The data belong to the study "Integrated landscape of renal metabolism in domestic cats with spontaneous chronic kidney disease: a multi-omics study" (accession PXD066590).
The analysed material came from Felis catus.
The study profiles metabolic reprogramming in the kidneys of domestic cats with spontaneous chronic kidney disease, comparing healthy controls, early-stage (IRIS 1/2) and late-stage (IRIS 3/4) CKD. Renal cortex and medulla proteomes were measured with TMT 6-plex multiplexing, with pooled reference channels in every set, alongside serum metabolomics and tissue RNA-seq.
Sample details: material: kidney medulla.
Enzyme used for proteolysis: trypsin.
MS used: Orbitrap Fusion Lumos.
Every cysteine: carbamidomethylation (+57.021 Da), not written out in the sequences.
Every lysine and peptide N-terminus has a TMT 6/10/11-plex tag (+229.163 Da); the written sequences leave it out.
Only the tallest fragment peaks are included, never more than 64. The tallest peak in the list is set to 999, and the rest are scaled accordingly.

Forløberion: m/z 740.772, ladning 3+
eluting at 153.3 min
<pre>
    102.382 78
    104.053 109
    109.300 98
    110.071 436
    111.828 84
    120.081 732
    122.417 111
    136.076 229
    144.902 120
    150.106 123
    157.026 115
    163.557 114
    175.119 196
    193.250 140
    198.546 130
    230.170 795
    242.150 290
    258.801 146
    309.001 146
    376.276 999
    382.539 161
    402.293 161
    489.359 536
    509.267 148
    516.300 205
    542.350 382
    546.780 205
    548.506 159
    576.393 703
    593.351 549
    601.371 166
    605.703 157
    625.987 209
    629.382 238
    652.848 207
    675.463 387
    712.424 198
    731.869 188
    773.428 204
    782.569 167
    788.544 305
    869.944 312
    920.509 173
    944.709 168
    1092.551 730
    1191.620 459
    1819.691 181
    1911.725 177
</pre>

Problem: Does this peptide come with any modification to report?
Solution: No reportable modification.

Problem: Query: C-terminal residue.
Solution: Lysine, i.e. K.

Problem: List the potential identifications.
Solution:
1. AAAVSSGFDGVIQLVSLK (99%)

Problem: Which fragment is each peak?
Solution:
y1	376.28
y2	489.36
y3	576.39
y4	675.46
y5	788.54
y15³⁺	593.35
b4	542.35
b5	629.38
b7	773.43
b8	920.51
b10	1092.55
b11	1191.62
int(IQ)	242.15
imm(F)	120.08
intact tag	230.17